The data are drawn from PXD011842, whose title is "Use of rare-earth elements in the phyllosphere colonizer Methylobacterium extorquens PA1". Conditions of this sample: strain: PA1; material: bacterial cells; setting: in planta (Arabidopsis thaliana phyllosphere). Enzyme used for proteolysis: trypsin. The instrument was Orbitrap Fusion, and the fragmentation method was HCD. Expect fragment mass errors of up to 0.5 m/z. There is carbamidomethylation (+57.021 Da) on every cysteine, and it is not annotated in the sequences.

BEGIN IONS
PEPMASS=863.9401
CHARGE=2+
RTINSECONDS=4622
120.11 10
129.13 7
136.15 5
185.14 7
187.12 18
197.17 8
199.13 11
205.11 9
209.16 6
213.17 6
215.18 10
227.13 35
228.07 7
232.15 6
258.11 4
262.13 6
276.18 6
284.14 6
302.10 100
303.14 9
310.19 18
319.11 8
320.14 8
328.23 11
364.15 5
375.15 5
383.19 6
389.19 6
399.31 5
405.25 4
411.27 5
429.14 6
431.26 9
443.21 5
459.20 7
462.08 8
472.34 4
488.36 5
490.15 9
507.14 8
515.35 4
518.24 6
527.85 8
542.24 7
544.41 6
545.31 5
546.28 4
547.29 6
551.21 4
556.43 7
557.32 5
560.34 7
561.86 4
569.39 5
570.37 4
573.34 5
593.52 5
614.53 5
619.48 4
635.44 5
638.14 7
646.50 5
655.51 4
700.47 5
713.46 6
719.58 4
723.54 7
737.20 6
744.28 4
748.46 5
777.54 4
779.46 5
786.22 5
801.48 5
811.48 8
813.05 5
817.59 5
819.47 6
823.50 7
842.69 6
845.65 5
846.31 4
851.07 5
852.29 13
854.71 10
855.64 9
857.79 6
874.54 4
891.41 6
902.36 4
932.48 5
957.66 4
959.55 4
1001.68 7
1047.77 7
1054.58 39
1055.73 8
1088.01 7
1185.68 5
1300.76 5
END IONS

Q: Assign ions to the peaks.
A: 276.18 = y_2, 375.15 = y_3, 1054.58 = y_10, 527.85 = y_10 2+, 1185.68 = y_11, 1300.76 = y_12, 215.18 = b_2, 328.23 = b_3, 542.24 = b_5, 129.13 = y_1-H2O, 197.17 = b_2-H2O, 310.19 = b_3-H2O, 655.51 = b_6-H2O, 187.12 = a_2, 399.31 = a_4, 136.15 = immonium Y, 1055.73 = y_10 iso1

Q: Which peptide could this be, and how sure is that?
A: LTLVDMPGYGYAAVEK
Confidence in the match: high

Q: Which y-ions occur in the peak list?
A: y2, y3, y10, y11 and y12.

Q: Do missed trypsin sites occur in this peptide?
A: Zero missed sites.

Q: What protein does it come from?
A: Probable GTP-binding protein EngB (engB, A0A1S1P049), residues 90 to 105.

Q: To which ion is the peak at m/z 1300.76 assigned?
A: m/z 1300.76 is labelled y_12, which refers to the last 12 residues (DMPGYGYAAVEK), charge 1+.